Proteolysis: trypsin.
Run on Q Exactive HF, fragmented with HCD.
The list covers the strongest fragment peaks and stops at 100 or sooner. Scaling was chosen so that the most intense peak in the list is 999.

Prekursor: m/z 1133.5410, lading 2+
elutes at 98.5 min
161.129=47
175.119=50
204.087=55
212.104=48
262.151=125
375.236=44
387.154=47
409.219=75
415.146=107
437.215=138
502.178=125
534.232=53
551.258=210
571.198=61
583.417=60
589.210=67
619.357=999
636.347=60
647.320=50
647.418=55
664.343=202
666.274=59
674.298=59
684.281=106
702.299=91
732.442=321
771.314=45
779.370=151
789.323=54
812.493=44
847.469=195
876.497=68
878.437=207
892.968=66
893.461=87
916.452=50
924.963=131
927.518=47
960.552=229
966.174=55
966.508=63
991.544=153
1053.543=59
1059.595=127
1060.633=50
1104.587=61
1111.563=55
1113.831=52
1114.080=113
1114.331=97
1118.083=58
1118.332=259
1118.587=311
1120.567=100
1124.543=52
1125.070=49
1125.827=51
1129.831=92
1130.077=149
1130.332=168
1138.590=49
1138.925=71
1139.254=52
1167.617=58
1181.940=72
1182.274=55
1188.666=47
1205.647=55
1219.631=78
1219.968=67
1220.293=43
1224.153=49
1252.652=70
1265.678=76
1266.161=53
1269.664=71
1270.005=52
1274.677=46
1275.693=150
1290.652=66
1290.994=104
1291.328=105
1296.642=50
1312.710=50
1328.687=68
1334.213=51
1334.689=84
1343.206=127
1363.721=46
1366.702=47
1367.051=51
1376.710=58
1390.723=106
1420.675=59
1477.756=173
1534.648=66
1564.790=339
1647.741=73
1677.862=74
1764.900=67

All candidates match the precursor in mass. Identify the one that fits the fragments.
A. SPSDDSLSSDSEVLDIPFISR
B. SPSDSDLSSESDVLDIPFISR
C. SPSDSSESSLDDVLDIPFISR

A. Number of matched b and y ions: 21 for A, 17 for B and 10 for C.

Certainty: almost certain
Fragment assignments:
| m/z | ion |
|---|---|
| 175.119 | y1 |
| 262.151 | y2 |
| 375.236 | y3 |
| 387.154 | b4 |
| 415.146 | internal PSDD |
| 502.178 | b5 |
| 571.198 | b6-H2O |
| 589.210 | b6 |
| 619.357 | y5 |
| 674.298 | a7 |
| 684.281 | b7-H2O |
| 702.299 | b7 |
| 732.442 | y6 |
| 771.314 | b8-H2O |
| 789.323 | b8 |
| 847.469 | y7 |
| 960.552 | y8 |
| 1124.543 | p-H2O++ |
| 1188.666 | y10 |
| 1275.693 | y11 |
| 1390.723 | y12 |
| 1477.756 | y13 |
| 1534.648 | b15 |
| 1564.790 | y14 |
| 1647.741 | b16 |
| 1677.862 | y15 |
| 1764.900 | y16 |